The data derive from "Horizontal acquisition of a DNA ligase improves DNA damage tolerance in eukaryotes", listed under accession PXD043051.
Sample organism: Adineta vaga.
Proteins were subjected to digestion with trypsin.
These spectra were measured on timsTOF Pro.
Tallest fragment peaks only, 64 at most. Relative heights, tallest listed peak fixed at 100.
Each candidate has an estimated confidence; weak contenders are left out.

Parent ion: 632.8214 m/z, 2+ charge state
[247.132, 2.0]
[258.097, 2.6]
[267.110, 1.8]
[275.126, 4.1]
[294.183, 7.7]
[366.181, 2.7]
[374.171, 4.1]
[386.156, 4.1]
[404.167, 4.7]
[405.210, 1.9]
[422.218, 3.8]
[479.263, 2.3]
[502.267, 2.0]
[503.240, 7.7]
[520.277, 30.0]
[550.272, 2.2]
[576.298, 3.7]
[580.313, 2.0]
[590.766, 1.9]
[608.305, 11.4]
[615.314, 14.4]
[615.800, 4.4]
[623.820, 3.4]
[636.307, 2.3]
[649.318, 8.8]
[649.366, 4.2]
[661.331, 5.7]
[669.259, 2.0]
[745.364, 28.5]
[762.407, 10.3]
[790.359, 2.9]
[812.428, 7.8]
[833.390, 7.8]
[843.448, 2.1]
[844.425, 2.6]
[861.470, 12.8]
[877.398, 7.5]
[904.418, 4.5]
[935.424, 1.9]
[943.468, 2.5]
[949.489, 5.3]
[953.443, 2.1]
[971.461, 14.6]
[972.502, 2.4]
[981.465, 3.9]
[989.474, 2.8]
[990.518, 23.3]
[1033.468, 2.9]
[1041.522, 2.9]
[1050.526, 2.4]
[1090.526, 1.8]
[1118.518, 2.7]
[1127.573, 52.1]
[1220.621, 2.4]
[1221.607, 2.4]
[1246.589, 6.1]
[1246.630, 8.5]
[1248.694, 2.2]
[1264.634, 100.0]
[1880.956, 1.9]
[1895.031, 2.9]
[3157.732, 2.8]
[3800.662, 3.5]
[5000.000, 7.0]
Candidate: HHEVLEPEFK
Certainty: 0.99
Close rivals: n/a
Modified residues: none | Mass error: +2.7 ppm | Order taken from the database: P7-E8
Explained peaks: 247.132 is a2 | 267.110 is HE internal | 275.126 is b2 | 294.183 is y2 | 374.171 is PEF internal | 386.156 is b3-H2O | 404.167 is b3 | 405.210 is y3-H2O | 479.263 is HEVL internal | 502.267 is y4-H2O | 503.240 is b4 | 520.277 is y4 | 623.820 is parent-H2O²⁺ | 649.318 is y5 | 745.364 is b6 | 762.407 is y6 | 843.448 is y7-H2O | 861.470 is y7 | 943.468 is a8 | 953.443 is b8-H2O | 971.461 is b8 | 972.502 is y8-H2O | 990.518 is y8 | 1090.526 is a9 | 1118.518 is b9 | 1127.573 is y9 | 1264.634 is parent